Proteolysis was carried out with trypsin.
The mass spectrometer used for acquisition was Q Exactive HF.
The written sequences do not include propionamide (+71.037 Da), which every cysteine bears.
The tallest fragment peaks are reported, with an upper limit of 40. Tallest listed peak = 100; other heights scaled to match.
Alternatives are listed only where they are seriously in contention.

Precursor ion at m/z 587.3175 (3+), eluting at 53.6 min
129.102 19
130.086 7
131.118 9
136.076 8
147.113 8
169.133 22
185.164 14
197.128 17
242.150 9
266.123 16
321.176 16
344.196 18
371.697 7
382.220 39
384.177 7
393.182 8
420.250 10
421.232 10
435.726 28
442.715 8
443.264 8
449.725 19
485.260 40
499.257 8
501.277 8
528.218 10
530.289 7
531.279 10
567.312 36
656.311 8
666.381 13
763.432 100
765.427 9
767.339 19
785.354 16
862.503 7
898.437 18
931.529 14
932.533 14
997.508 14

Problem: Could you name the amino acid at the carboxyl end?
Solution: Lysine (K).

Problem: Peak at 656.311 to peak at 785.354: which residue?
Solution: The difference is 129.043, which corresponds to glutamate (E), residue mass 129.043.

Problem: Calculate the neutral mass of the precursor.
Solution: 1758.931 Da, from (m/z − 1.00728) × 3.

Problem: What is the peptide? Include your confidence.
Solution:
1. AGHFDKEIVPVFVSSK: 0.99

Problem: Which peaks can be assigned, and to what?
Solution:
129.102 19 y1-H2O
130.086 7 y1-NH3
131.118 9 unknown
136.076 8 unknown
147.113 8 y1
169.133 22 internal VP-CO
185.164 14 unknown
197.128 17 internal VP
242.150 9 unknown
266.123 16 b3
321.176 16 y3
344.196 18 internal PVF
371.697 7 unknown
382.220 39 y7++
384.177 7 b7-H2O++
393.182 8 b7++
420.250 10 unknown
421.232 10 unknown
435.726 28 unknown
442.715 8 unknown
443.264 8 internal VPVF
449.725 19 b8++
485.260 40 unknown
499.257 8 b9++
501.277 8 unknown
528.218 10 b5
530.289 7 unknown
531.279 10 unknown
567.312 36 y5
656.311 8 b6
666.381 13 y6
763.432 100 y7
765.427 9 unknown
767.339 19 b7-H2O
785.354 16 b7
862.503 7 y8
898.437 18 b8
931.529 14 unknown
932.533 14 unknown
997.508 14 b9